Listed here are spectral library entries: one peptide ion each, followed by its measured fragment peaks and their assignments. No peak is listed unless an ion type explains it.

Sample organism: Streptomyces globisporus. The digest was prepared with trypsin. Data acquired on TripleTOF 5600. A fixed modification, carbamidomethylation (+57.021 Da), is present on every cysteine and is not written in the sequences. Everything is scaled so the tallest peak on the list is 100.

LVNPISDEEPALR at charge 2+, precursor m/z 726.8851
86.097 = 64 L/I immonium;
175.120 = 22 y1+;
185.163 = 64 a2+;
201.125 = 14 internal IS;
213.159 = 58 b2+;
327.200 = 36 b3+;
456.289 = 50 y4+;
563.793 = 27 y10++;
620.818 = 21 y11++;
714.371 = 22 y6+;
829.405 = 28 y7+;
916.453 = 84 y8+;
1029.519 = 26 y9+;
1126.576 = 100 y10+;
1222.604 = 14 y11-H2O+;
1240.617 = 35 y11+
How sure: 99%